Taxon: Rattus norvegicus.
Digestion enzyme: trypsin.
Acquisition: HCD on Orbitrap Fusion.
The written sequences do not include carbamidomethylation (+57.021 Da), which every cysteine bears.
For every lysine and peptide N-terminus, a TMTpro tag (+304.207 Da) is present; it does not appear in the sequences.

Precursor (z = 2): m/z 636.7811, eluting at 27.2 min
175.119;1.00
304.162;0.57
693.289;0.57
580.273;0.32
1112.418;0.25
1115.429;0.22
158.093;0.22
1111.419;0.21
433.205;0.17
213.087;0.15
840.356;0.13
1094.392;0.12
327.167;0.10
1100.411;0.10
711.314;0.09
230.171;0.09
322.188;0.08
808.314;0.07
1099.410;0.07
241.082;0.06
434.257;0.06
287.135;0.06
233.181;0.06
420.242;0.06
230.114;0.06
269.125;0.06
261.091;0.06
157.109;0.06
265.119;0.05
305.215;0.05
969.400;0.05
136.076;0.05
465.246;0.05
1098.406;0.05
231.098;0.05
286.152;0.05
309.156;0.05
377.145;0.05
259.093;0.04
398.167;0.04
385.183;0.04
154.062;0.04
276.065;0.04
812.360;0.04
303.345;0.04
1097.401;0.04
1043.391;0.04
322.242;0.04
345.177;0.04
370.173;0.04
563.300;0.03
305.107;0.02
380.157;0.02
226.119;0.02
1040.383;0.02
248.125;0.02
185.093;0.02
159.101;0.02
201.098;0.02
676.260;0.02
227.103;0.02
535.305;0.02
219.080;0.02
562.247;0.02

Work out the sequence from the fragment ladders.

The neutral mass is 1271.548 Da for the 2+ precursor at m/z 636.7811.

y series, read from the C-terminus, beginning at water plus a proton (19.018):
y1 175.119: +156.101 = R
y2 304.162: +129.043 = E
y3 433.205: +129.043 = E
y4 562.247: +129.042 = E
y5 693.289: +131.042 = M
y6 808.314: +115.025 = D
The last y ion falls 464.24 short of MH+, which corresponds to C(+57.02) with the terminal +304.21

b ladder, starting at 1.007 for a proton, read from the N-terminus:
b1 465.246: +464.239 = C(+57.02) with the terminal +304.21
b2 580.273: +115.027 = D
b3 711.314: +131.041 = M
b4 840.356: +129.042 = E
b5 969.400: +129.044 = E
From the last b ion up to MH+ less water: 285.14 = possibly E + R, or V + W (order not shown)

The peptide that matches is CDMEEER, with a calculated mass of 1271.545 Da.

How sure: high, 99%
What each peak is: 157.109 [y1-H2O] | 158.093 [y1-NH3] | 175.119 [y1] | 231.098 [int(EE-CO)] | 241.082 [int(EE-H2O)] | 259.093 [int(EE)] | 261.091 [int(ME)] | 286.152 [y2-H2O] | 287.135 [y2-NH3] | 304.162 [y2] | 305.215 [whole tag] | 433.205 [y3] | 465.246 [b1] | 562.247 [y4] | 580.273 [b2] | 676.260 [y5-NH3] | 693.289 [y5] | 711.314 [b3] | 808.314 [y6] | 812.360 [a4] | 840.356 [b4] | 969.400 [b5]